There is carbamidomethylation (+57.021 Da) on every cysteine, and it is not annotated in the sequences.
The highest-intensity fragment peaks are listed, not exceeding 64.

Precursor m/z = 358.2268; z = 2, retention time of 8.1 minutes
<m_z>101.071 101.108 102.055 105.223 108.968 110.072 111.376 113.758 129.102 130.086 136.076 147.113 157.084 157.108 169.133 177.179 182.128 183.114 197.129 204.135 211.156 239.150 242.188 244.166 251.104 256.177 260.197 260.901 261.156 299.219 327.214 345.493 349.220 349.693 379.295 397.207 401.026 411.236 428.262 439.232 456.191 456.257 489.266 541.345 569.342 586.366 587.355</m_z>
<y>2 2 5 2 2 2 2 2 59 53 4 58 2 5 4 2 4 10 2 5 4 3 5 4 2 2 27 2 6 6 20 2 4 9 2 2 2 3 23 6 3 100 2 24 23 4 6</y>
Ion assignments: y1 +K = 147.113, y2 +L = 260.197, y6 = 587.355, b5 = 456.257, b6 +L = 569.342, y1-H2O = 129.102, y1-NH3 = 130.086, y2-H2O = 242.188, b2-H2O = 182.128, b2-NH3 = 183.114, b3-H2O = 239.150, b5-NH3 = 439.232, a1 = 101.108, a5 = 428.262, a6 = 541.345, parent-H2O++ = 349.220, imm(Q) = 101.071
First choice: KAGAQLK (confidence 75%)
Precursor neutral mass: 714.439 Da

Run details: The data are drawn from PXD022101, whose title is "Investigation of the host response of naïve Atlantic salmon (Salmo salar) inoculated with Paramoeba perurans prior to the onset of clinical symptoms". Species of origin: Salmo salar. Recorded for this sample: material: blood serum. The digest was prepared with trypsin. Acquisition: HCD on Q Exactive.